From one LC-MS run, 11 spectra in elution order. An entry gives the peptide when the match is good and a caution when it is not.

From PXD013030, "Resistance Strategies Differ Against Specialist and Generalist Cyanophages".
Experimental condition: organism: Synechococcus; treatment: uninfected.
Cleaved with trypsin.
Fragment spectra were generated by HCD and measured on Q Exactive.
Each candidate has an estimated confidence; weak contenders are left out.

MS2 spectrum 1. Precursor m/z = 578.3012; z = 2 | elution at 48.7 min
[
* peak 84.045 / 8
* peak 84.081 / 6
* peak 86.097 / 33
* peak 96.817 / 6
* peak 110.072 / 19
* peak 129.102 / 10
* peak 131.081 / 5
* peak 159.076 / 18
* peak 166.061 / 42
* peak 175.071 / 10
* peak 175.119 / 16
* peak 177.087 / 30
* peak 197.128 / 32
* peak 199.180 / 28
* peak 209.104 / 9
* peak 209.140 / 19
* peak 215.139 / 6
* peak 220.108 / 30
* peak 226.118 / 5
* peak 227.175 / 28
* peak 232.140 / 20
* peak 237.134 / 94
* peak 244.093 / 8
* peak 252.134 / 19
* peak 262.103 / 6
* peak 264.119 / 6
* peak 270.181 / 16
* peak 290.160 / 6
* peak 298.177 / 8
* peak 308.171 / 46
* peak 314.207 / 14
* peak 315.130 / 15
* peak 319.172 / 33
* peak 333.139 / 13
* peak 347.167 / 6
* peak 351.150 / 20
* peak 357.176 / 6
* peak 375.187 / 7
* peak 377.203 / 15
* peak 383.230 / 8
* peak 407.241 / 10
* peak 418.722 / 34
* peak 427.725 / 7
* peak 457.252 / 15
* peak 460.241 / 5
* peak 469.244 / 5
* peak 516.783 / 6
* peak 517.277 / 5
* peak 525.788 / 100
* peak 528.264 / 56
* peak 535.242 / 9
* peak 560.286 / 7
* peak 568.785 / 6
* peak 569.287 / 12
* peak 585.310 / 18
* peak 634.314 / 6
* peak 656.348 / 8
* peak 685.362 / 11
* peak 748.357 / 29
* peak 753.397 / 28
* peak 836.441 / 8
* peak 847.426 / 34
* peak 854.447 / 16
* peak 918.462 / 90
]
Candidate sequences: {"VHAVNVTDGSR with an M+1 precursor": 0.99}
Order not fixed by the main ion series: T7-D8, G9-S10
Marked peaks: 110.07 [Imm-H], 175.12 [y1], 209.10 [internal HA], 209.14 [a2], 237.13 [b2], 290.16 [b3-H2O], 308.17 [b3], 319.17 [y3], 407.24 [b4], 528.26 [y10++], 535.24 [y5], 569.29 [prec-NH3++], 634.31 [y6], 748.36 [y7], 847.43 [y8], 918.46 [y9]

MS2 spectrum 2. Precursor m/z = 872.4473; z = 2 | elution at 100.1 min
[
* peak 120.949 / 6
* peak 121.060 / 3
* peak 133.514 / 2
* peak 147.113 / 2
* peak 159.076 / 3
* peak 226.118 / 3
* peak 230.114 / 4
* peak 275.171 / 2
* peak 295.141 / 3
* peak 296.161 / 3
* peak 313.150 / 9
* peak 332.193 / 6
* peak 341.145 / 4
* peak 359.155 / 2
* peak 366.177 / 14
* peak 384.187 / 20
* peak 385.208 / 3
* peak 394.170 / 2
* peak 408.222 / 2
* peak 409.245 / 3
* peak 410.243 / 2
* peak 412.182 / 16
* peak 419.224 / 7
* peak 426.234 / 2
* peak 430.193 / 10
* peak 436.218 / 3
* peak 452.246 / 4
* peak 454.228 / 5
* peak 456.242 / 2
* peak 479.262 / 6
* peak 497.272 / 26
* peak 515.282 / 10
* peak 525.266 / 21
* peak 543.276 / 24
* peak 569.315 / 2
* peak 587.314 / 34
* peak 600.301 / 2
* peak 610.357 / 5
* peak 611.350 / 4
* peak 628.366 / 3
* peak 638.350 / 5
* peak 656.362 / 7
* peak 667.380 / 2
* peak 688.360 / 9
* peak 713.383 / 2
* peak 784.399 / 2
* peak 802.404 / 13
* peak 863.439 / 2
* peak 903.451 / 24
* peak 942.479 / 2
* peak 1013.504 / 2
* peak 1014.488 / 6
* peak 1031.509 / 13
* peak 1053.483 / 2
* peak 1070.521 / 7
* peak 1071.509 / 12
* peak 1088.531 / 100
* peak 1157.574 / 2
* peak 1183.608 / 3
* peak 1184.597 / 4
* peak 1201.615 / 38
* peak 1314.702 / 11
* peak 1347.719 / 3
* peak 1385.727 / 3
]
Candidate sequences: {"SAAT[Formyl]ALIGQTNTPASGGAK": 0.90}
Error: +0.1 ppm | Order not fixed by the main ion series: S1-A2, P13-A14, G17-A18
Marked peaks: 147.11 [y1], 159.08 [b2], 230.11 [b3], 275.17 [y3], 295.14 [internal NTP-H2O], 313.15 [internal NTP], 332.19 [y4], 341.15 [b4-H2O], 359.16 [b4], 384.19 [internal NTPA], 385.21 [internal AT[Formyl]AL], 412.18 [b5-H2O], 419.22 [y5], 430.19 [b5], 515.28 [a6], 525.27 [b6-H2O], 543.28 [b6], 587.31 [y7], 628.37 [a7], 638.35 [b7-H2O], 656.36 [b7], 688.36 [y8], 713.38 [b8], 784.40 [y9-H2O], 802.40 [y9], 863.44 [prec-H2O++], 903.45 [y10], 942.48 [b10], 1013.50 [y11-H2O], 1014.49 [y11-NH3], 1031.51 [y11], 1070.52 [y12-H2O], 1071.51 [y12-NH3], 1088.53 [y12], 1157.57 [b12], 1183.61 [y13-H2O], 1184.60 [y13-NH3], 1201.62 [y13], 1314.70 [y14], 1385.73 [y15]

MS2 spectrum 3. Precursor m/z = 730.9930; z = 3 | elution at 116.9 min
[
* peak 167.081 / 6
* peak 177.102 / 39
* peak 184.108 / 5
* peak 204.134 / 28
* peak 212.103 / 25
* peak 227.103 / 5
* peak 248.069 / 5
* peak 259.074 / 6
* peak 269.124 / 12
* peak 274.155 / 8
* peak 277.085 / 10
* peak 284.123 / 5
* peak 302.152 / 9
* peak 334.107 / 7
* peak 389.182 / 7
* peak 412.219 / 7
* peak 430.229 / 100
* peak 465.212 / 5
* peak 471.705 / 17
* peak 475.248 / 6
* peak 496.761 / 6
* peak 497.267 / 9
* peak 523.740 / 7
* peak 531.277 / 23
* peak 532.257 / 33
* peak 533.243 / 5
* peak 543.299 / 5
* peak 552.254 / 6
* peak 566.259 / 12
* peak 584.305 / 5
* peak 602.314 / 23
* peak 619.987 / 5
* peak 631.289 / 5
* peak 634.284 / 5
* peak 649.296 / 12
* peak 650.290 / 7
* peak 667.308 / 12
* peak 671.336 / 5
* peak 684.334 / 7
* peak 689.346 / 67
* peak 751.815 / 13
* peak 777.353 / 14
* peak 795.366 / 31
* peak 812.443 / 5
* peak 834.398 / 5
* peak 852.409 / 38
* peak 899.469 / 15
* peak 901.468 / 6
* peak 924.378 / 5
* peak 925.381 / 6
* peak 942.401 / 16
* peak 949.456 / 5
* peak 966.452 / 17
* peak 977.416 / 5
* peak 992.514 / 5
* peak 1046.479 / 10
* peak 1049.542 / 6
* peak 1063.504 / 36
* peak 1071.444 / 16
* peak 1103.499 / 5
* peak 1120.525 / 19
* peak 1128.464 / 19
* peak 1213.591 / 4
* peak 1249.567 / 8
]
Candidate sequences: {"[Carbamidomethyl]-FPYTTQM[Oxidation]EGPNYSATPEGK": 0.65}
Marked peaks: 177.10 [a1], 184.11 [internal PN-CO], 204.13 [y2], 212.10 [internal PN], 227.10 [internal PE], 259.07 [internal M[Oxidation]E-H2O], 269.12 [internal GPN], 274.16 [a2], 277.09 [internal M[Oxidation]E], 284.12 [internal EGP], 302.15 [b2], 334.11 [internal M[Oxidation]EG], 412.22 [y4-H2O], 430.23 [y4], 465.21 [b3], 523.74 [y10-NH3++], 531.28 [y5], 532.26 [y10++], 552.25 [y11-NH3++], 566.26 [b4], 584.31 [y6-H2O], 602.31 [y6], 634.28 [internal PNYSAT], 649.30 [b5-H2O], 667.31 [b5], 671.34 [y7-H2O], 689.35 [y7], 777.35 [b6-H2O], 795.37 [b6], 834.40 [y8-H2O], 852.41 [y8], 925.38 [b7-NH3], 942.40 [b7], 966.45 [y9], 1046.48 [y10-NH3], 1063.50 [y10], 1071.44 [b8], 1103.50 [y11-NH3], 1120.53 [y11], 1128.46 [b9], 1249.57 [y12]

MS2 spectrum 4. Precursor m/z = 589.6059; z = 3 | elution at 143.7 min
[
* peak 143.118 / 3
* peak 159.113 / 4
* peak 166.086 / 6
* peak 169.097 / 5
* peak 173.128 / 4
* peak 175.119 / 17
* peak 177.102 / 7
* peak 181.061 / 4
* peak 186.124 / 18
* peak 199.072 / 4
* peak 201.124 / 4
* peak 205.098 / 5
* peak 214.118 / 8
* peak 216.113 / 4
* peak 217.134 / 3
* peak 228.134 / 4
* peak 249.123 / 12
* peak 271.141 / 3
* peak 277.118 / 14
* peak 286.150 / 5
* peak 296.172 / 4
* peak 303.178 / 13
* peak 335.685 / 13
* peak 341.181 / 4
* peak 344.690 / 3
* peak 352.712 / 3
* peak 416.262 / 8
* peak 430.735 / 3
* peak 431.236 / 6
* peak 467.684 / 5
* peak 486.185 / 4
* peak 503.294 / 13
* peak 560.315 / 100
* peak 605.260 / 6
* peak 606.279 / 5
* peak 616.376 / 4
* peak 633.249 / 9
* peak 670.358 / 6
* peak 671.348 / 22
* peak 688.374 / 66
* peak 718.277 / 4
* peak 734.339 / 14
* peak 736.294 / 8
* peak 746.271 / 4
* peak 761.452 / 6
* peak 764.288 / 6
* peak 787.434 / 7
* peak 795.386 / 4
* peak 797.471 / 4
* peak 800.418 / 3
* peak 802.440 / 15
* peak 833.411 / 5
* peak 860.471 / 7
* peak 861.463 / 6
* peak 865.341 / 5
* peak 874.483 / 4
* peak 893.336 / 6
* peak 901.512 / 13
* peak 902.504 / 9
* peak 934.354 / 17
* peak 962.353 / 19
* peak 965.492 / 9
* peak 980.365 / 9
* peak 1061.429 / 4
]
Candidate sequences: {"FPSAS[Formyl]DMESVQGSIQR": 0.35, "FPS[Formyl]ASDMESVQGSIQR": 0.35, "FPSASDMES[Formyl]VQGSIQR": 0.10, "[Formyl]-FPSASDMESVQGSIQR": 0.05}
Marked peaks under the best match: 173.13 [internal SI-CO], 175.12 [y1], 201.12 [internal SI], 217.13 [a2], 228.13 [internal VQ], 286.15 [y2-NH3], 303.18 [y2], 335.69 [y6-H2O++], 344.69 [y6++], 416.26 [y3], 486.19 [internal PSAS[Formyl]D], 503.29 [y4], 560.32 [y5], 605.26 [a6], 633.25 [b6], 670.36 [y6-H2O], 671.35 [y6-NH3], 688.37 [y6], 736.29 [a7], 764.29 [b7], 787.43 [y7], 865.34 [a8], 893.34 [b8], 962.35 [b9-H2O], 980.37 [b9], 1061.43 [b10-H2O]

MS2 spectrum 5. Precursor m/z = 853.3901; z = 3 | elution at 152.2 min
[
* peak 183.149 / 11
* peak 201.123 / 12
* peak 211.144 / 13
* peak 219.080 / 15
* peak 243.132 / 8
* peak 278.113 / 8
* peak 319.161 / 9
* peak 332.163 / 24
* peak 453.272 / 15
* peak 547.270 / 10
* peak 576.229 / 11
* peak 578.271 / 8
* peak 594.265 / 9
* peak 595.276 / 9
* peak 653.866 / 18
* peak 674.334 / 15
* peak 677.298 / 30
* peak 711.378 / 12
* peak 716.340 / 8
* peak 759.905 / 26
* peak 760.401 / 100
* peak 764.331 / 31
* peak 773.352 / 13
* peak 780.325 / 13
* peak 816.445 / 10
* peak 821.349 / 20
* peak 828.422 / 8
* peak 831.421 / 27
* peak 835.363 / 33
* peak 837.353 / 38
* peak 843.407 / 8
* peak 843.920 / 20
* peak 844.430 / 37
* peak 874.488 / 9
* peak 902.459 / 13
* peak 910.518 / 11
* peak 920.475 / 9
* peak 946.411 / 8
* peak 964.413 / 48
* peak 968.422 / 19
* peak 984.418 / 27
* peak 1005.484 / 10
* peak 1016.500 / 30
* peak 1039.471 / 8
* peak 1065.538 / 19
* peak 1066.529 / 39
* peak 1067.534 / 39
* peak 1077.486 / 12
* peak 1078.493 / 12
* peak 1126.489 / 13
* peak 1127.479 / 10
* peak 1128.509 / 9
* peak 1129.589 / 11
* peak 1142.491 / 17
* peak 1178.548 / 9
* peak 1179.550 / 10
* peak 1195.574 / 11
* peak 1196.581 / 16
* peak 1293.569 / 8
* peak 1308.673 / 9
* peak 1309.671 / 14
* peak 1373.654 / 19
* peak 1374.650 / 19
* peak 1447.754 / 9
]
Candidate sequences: {"MDLSKPSTQAN[Deamidated]LESAFGGESM[Oxidation]ANR": 0.20, "M[Oxidation]DLSKPSTQAN[Deamidated]LESAFGGESMANR": 0.20, "MDLSKPSTQANLESAFGGESM[Oxidation]ANR with an M+1 precursor": 0.05, "MDLSKPSTQ[Deamidated]ANLESAFGGESM[Oxidation]ANR": 0.05}
Marked peaks under the best match: 219.08 [a2], 332.16 [a3], 594.27 [y5], 773.35 [y8-CH4SO], 780.33 [y7], 837.35 [y8], 843.41 [b8-NH3], 984.42 [y9], 1078.49 [y11-CH4SO], 1126.49 [b22-H2O++], 1142.49 [y11]

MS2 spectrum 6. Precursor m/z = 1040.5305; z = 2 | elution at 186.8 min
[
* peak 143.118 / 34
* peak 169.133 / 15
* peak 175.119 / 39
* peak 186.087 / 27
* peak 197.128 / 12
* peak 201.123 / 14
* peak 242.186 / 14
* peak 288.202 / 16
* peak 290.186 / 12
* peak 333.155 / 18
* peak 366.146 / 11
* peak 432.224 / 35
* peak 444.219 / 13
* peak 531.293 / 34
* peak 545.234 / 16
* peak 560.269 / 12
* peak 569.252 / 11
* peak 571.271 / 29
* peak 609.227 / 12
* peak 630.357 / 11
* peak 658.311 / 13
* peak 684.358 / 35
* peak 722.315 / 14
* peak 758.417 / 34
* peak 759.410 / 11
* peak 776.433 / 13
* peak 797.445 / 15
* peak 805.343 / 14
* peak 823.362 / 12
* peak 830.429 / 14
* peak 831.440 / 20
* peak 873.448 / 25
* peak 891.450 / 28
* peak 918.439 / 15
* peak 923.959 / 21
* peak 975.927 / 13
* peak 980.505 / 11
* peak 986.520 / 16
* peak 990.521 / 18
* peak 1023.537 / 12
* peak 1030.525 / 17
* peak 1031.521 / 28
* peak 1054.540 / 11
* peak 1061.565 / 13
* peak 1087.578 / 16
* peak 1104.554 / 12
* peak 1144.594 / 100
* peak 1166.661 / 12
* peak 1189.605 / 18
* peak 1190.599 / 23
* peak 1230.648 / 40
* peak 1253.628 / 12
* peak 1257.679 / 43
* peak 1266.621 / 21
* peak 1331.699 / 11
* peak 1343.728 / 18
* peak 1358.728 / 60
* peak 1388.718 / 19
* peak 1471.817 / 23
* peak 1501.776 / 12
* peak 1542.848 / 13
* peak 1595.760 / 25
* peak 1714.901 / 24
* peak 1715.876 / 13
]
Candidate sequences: {"FAM[Oxidation]N[Deamidated]GALTIGTLDGANVEIR": 0.90}
Error: +7.6 ppm | Order not fixed by the main ion series: F1-M3, N4-G5, G14-A15, N16-E18
Marked peaks: 175.12 [y1], 186.09 [internal AN], 288.20 [y2], 366.15 [b3], 545.23 [b6-CH4SO], 609.23 [b6], 630.36 [y5], 684.36 [y6-NH3], 722.32 [b7], 758.42 [y7], 805.34 [b8-H2O], 823.36 [b8], 873.45 [y8], 918.44 [b9-H2O], 986.52 [y9], 1030.53 [b11-CH4SO], 1031.52 [prec-H2O++], 1087.58 [y10], 1144.59 [y11], 1189.61 [b12-H2O], 1190.60 [b12-NH3], 1257.68 [y12], 1358.73 [y13], 1471.82 [y14], 1542.85 [y15], 1714.90 [y17]

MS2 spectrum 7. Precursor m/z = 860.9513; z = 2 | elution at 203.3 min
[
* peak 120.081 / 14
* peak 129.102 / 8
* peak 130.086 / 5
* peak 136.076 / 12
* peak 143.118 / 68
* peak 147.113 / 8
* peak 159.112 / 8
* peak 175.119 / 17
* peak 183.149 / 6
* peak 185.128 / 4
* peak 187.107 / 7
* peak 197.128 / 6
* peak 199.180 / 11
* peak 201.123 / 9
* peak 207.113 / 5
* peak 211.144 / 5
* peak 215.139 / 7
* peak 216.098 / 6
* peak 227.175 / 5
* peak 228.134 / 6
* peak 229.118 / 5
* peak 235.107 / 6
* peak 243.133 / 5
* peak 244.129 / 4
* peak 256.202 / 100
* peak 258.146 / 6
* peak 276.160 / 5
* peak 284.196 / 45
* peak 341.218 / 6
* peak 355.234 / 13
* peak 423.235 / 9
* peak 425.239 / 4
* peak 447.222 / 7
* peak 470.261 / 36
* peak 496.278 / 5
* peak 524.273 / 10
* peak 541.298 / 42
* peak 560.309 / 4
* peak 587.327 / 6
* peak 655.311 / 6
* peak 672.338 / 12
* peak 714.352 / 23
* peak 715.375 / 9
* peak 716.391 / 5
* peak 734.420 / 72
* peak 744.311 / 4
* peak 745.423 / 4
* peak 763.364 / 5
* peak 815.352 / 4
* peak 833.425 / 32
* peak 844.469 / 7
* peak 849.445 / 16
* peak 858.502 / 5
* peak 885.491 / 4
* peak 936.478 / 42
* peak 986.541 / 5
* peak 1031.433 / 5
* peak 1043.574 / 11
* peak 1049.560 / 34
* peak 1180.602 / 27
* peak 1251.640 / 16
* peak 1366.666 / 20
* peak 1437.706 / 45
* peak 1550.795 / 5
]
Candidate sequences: {"[Carbamidomethyl]-LLADAMLSDPTLFTR": 0.85}
Error: +0.9 ppm | Order not fixed by the main ion series: P10-L12, F13-T14
Marked peaks: 120.08 [Imm-F], 143.12 [a1], 175.12 [y1], 185.13 [internal LA], 197.13 [internal TL-H2O], 201.12 [internal LS], 215.14 [internal TL], 256.20 [a2], 284.20 [b2], 355.23 [b3], 423.24 [y3], 470.26 [b4], 541.30 [b5], 560.31 [internal PTLFT], 672.34 [b6], 734.42 [y6], 849.45 [y7], 936.48 [y8], 1049.56 [y9], 1180.60 [y10], 1251.64 [y11], 1366.67 [y12], 1437.71 [y13], 1550.80 [y14]

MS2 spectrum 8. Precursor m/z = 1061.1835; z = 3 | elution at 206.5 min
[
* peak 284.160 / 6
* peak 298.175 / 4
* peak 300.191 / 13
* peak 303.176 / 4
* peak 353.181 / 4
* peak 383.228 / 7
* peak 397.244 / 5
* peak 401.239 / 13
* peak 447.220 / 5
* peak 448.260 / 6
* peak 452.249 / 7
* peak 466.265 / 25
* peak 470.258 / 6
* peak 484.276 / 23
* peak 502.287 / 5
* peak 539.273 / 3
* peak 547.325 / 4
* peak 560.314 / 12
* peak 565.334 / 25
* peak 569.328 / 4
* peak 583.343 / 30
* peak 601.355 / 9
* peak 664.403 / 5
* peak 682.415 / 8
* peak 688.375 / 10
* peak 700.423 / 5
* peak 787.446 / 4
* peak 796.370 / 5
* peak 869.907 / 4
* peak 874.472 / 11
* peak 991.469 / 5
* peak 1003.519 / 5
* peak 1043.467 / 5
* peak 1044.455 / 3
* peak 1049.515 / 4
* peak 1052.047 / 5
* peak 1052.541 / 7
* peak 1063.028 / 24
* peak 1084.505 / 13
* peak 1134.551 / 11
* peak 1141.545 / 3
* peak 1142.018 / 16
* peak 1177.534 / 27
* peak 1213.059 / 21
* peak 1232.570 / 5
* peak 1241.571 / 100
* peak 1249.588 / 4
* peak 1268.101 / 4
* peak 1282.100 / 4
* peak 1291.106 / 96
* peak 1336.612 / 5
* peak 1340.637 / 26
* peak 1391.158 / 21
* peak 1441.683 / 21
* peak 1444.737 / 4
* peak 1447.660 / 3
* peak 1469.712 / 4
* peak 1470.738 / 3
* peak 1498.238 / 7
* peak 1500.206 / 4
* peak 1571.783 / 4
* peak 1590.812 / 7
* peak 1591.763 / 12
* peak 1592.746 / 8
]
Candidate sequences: {"SVITTVVGAADS[Formyl]ASRFPSASDMESVQGSIQR": 0.80, "SVITTVVGAADSAS[Formyl]RFPSASDMESVQGSIQR": 0.10}
Marked peaks under the best match: 300.19 [b3], 303.18 [y2], 383.23 [b4-H2O], 401.24 [b4], 484.28 [b5-H2O], 502.29 [b5], 560.31 [y5], 583.34 [b6-H2O], 601.36 [b6], 682.42 [b7-H2O], 688.38 [y6], 700.42 [b7], 787.45 [y7], 796.37 [y15++], 869.91 [y16++], 874.47 [y8], 991.47 [y18++], 1003.52 [y9], 1084.51 [y20++], 1134.55 [y10], 1142.02 [y21++], 1177.53 [y22++], 1213.06 [y23++], 1232.57 [y11-NH3], 1241.57 [y24++], 1249.59 [y11], 1282.10 [y25-H2O++], 1291.11 [y25++], 1336.61 [y12], 1340.64 [y26++], 1391.16 [y27++], 1441.68 [y28++], 1498.24 [y29++], 1590.81 [b16], 1591.76 [y15]

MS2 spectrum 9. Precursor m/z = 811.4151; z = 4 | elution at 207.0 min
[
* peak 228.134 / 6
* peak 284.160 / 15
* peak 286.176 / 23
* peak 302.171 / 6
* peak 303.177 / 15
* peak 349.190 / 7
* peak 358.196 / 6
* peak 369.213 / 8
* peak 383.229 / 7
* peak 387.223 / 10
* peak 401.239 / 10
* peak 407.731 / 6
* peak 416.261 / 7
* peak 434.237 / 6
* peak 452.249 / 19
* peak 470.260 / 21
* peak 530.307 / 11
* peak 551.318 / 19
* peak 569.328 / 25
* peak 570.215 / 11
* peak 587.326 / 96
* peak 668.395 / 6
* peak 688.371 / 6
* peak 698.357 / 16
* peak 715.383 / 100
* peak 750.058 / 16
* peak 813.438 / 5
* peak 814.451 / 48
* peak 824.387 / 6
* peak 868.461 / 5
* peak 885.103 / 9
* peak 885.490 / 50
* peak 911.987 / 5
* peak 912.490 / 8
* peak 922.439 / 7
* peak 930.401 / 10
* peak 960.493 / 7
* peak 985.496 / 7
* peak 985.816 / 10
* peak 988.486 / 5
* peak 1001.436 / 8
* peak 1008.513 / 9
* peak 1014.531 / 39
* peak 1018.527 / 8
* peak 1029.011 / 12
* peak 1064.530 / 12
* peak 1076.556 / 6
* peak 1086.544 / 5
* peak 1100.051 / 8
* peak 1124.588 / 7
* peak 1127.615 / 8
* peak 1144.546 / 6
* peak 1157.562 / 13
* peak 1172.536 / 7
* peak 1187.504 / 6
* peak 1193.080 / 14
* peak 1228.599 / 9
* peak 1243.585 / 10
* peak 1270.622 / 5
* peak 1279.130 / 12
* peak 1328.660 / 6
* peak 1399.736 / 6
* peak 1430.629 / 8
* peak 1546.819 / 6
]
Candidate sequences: {"SVVTTVVTAADAAGRFPS[Formyl]QNDLEAVQGNIQR": 0.80}
Marked peaks: 228.13 [internal VQ], 284.16 [internal VTT-H2O], 286.18 [b3], 302.17 [internal VTT], 303.18 [y2], 358.20 [y6++], 369.21 [b4-H2O], 387.22 [b4], 401.24 [internal VVTT], 407.73 [y7++], 416.26 [y3], 470.26 [b5-H2O], 530.31 [y4], 569.33 [b6-H2O], 570.22 [internal PS[Formyl]QND], 587.33 [y5], 668.40 [b7-H2O], 698.36 [y6-NH3], 715.38 [y6], 813.44 [b17-H2O++], 814.45 [y7], 868.46 [y8-NH3], 885.49 [y8], 1014.53 [y9], 1029.01 [y18++], 1064.53 [y19++], 1100.05 [y20++], 1127.62 [y10], 1157.56 [y21++], 1193.08 [y22++], 1228.60 [y23++], 1279.13 [y24++], 1328.66 [b26++], 1546.82 [b16]

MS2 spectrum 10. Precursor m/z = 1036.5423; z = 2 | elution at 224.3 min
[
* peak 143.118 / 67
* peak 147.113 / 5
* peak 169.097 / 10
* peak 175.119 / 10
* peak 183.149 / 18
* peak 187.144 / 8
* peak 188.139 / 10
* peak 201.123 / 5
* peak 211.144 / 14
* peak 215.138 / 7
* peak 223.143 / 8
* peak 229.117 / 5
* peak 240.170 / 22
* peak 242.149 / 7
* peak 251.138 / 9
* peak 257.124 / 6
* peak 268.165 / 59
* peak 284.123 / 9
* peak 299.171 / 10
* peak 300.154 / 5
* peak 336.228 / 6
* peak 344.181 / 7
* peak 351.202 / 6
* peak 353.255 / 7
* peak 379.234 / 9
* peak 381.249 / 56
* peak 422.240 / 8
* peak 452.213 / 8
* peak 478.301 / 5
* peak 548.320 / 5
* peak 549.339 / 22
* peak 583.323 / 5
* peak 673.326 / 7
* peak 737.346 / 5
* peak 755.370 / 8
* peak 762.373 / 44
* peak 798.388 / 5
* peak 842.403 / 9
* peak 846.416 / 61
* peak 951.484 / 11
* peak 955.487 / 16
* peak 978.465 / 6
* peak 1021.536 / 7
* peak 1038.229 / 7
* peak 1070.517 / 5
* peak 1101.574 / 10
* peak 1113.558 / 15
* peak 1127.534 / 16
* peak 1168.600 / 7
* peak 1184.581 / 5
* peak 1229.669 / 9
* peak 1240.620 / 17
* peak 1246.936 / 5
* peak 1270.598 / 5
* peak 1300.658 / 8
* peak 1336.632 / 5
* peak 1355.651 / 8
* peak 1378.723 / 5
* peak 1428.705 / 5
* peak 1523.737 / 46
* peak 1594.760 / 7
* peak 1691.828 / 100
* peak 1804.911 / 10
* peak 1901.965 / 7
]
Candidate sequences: {"[Carbamidomethyl]-IPIPAPADLGDLSGFEAGFK": 0.85}
Error: +3.6 ppm | Order not fixed by the main ion series: P6-A7, G14-E16, G18-F19
Marked peaks: 143.12 [a1], 147.11 [y1], 169.10 [internal PA], 183.15 [internal PI-CO], 201.12 [internal LS], 211.14 [internal PI], 229.12 [internal DL], 240.17 [a2], 268.17 [b2], 284.12 [internal PAD], 300.15 [internal ADL], 351.20 [y3], 353.26 [a3], 379.23 [internal PIPA], 381.25 [b3], 422.24 [y4], 452.21 [internal PAPAD], 478.30 [b4], 549.34 [b5], 755.37 [y7], 762.37 [y15++], 842.40 [y8], 846.42 [y17++], 951.48 [y19++], 955.49 [y9], 1070.52 [y10], 1127.53 [y11], 1240.62 [y12], 1355.65 [y13], 1523.74 [y15], 1594.76 [y16], 1691.83 [y17], 1804.91 [y18], 1901.97 [y19]

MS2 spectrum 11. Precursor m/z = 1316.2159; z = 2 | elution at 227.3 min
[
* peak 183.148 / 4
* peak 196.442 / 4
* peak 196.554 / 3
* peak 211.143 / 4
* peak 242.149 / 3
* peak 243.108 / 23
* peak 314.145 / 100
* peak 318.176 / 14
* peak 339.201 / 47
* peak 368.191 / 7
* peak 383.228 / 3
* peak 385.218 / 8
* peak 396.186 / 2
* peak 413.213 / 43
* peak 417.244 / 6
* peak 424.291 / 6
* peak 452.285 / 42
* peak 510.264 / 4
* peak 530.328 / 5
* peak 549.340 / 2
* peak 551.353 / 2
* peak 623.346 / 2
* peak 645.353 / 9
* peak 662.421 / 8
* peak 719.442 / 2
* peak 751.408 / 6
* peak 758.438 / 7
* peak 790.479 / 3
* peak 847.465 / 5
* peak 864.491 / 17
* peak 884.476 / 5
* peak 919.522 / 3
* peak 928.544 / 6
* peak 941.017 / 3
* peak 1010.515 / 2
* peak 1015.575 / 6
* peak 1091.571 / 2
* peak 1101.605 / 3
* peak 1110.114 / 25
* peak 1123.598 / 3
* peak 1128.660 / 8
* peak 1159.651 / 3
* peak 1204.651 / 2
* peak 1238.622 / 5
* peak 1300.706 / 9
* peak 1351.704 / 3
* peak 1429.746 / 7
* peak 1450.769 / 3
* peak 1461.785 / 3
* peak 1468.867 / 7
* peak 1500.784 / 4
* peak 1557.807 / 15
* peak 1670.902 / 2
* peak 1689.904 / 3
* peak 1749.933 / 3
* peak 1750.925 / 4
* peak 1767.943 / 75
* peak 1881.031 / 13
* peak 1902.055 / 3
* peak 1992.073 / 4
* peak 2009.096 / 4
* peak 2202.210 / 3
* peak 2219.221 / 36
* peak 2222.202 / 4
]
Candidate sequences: {"[Carbamidomethyl]-ANAVPIQLPIGAEGDLSGIIDLVGNK": 0.75}
Marked peaks: 183.15 [internal PI-CO], 211.14 [internal PI], 242.15 [internal IQ], 243.11 [b2], 314.15 [b3], 318.18 [y3], 339.20 [internal PIQ], 385.22 [a4], 396.19 [b4-NH3], 413.21 [b4], 417.24 [y4], 452.29 [internal PIQL], 510.26 [b5], 530.33 [y5], 549.34 [internal PIQLP], 623.35 [b6], 645.35 [y6], 662.42 [internal PIQLPI], 751.41 [b7], 758.44 [y7], 847.47 [b8-NH3], 864.49 [b8], 884.48 [y18++], 928.54 [y9], 941.02 [y19++], 1015.58 [y10], 1101.61 [y22-NH3++], 1110.11 [y22++], 1128.66 [y11], 1159.65 [y23++], 1300.71 [y13], 1429.75 [y14], 1500.78 [y15], 1557.81 [y16], 1670.90 [y17], 1749.93 [y18-H2O], 1750.93 [y18-NH3], 1767.94 [y18], 1881.03 [y19], 1992.07 [y20-NH3], 2009.10 [y20], 2202.21 [y22-NH3], 2219.22 [y22]